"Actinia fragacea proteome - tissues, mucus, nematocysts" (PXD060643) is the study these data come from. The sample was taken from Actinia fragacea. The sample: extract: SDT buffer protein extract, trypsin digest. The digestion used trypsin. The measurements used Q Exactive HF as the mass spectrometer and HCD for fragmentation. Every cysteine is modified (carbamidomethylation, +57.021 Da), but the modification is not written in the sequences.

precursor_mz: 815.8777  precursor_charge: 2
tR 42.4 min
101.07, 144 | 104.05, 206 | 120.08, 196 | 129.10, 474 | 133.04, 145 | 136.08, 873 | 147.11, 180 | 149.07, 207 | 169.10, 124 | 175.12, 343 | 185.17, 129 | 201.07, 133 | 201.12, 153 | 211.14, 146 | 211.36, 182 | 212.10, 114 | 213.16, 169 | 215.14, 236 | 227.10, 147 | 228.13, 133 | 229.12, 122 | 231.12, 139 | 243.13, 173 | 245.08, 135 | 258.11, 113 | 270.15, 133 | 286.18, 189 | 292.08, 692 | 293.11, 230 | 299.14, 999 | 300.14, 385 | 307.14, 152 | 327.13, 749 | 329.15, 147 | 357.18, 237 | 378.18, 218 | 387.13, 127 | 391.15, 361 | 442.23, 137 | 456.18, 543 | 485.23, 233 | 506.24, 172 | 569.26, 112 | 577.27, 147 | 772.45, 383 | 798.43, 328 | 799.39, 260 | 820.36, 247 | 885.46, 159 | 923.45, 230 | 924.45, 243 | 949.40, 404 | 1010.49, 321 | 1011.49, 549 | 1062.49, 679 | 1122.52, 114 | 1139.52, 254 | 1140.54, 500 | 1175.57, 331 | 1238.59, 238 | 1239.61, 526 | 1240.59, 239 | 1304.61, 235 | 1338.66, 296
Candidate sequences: {"YYEILEDQAQACK": "almost certain, 99%"}
Modified residues: only the fixed ones
Formula: C71H107N17O25S
Calculated monoisotopic mass: 1629.7345 Da
Precursor mass error: +3.9 ppm
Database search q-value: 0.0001
Protein: 14-3-3-like protein 2 (LOC116286467, A0A6P8H7Y1)
Residues: 181-193
Neutral mass: 1629.741 Da
Order not fixed by the main ion series: D7-Q8
Fragment ions: y1 147.11; y2 307.14; y3 378.18; y4 506.24; y5 577.27; y7 820.36; y8 949.40; y9 1062.49; y10 1175.57; y11 1304.61; b2 327.13; b3 456.18; b4 569.26; y1-H2O 129.10; a2 299.14; imm Q 101.07; imm C(cam) 133.04; imm Y 136.08